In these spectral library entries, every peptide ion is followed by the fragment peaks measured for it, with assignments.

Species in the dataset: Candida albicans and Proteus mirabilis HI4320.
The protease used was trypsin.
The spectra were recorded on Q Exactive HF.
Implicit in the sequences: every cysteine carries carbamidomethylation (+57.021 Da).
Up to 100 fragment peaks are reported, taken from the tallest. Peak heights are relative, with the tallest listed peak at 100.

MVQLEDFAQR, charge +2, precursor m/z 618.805
120.081; 61 [immonium F] / 127.087; 9 / 129.066; 5 / 129.102; 23 / 130.050; 6
130.086; 14 / 133.043; 10 / 136.075; 34 / 147.112; 17 / 155.082; 8
155.118; 11 / 158.100; 50 / 167.117; 5 / 169.133; 8 / 171.077; 5
173.128; 4 / 175.119; 36 [y1] / 181.096; 5 / 183.114; 5 / 195.112; 4
196.144; 12 / 197.128; 21 / 199.107; 8 / 201.123; 5 / 203.120; 100 [a2]
211.106; 5 / 213.086; 5 / 214.155; 11 / 216.135; 5 / 216.789; 9
221.129; 7 / 225.123; 8 / 228.134; 14 / 231.115; 19 [b2] / 233.128; 13
235.108; 6 / 242.148; 9 / 245.077; 7 / 253.174; 19 / 254.161; 14
258.091; 8 / 261.123; 9 / 278.154; 5 / 280.451; 5 / 286.151; 9 [y2-17]
303.178; 10 [y2] / 307.143; 7 / 315.109; 5 / 340.161; 6 / 352.162; 6
357.186; 7 [y3-17] / 359.174; 22 [b3] / 369.186; 38 / 370.198; 6 / 374.134; 5
374.215; 18 [y3] / 404.195; 15 / 419.196; 4 / 438.214; 4 / 445.171; 5
459.221; 5 / 460.219; 5 / 461.216; 21 / 462.213; 6 / 469.192; 5
471.255; 5 / 488.257; 10 / 504.255; 8 [y4-17] / 516.248; 30 / 521.282; 64 [y4]
533.275; 4 / 562.267; 20 / 585.276; 87 / 630.322; 7 / 636.311; 33 [y5]
648.294; 5 / 653.334; 5 / 670.365; 15 / 676.284; 11 / 698.362; 20
725.326; 10 / 731.369; 11 / 744.360; 5 / 747.347; 7 [y6-18] / 761.370; 10
765.349; 44 [y6] / 782.373; 5 / 789.375; 5 / 799.402; 16 / 822.373; 25
827.399; 19 / 828.415; 23 / 873.389; 4 / 878.431; 49 [y7] / 890.414; 10
918.413; 7 / 919.435; 27 / 988.492; 8 [y8-18] / 989.469; 21 [y8-17] / 1006.496; 21 [y8]
Posterior probability: 99%